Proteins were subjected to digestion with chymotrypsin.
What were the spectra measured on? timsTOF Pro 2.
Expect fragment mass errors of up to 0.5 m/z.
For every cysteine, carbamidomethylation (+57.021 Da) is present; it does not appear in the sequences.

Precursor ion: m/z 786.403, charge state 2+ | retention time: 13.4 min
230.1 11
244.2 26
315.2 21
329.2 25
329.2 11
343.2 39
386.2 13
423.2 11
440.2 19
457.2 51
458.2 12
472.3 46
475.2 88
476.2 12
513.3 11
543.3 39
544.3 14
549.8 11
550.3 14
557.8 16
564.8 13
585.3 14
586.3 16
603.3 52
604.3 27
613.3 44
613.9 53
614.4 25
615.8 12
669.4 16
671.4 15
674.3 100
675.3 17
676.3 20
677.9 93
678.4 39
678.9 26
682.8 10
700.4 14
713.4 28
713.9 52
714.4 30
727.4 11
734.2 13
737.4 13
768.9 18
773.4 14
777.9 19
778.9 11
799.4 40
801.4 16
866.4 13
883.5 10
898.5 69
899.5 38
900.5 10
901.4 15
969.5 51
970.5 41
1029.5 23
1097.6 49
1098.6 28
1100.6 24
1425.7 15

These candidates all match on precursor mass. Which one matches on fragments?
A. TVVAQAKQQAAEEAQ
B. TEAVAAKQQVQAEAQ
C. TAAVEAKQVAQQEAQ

Answer C: TAAVEAKQVAQQEAQ. Matched b and y ions stand at 6 for A, 15 for B and 22 for C.

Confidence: near certain, 99%
Matched peaks: 244.2 b3 | 315.2 a4 | 329.2 y3-H2O | 343.2 b4 | 457.2 y4-H2O | 472.3 b5 | 475.2 y4 | 476.2 y4 M+1 | 543.3 b6 | 544.3 b6 M+1 | 585.3 y5-H2O | 586.3 y5-NH3 | 603.3 y5 | 604.3 y5 M+1 | 613.3 b12^2 | 671.4 b7 | 674.3 y6 | 675.3 y6 M+1 | 677.9 b13^2 | 700.4 y13^2 | 713.4 b14^2 | 773.4 y7 | 799.4 b8 | 883.5 y8-H2O | 898.5 b9 | 899.5 b9 M+1 | 901.4 y8 | 969.5 b10 | 1029.5 y9 | 1097.6 b11 | 1098.6 b11 M+1 | 1100.6 y10 | 1425.7 b14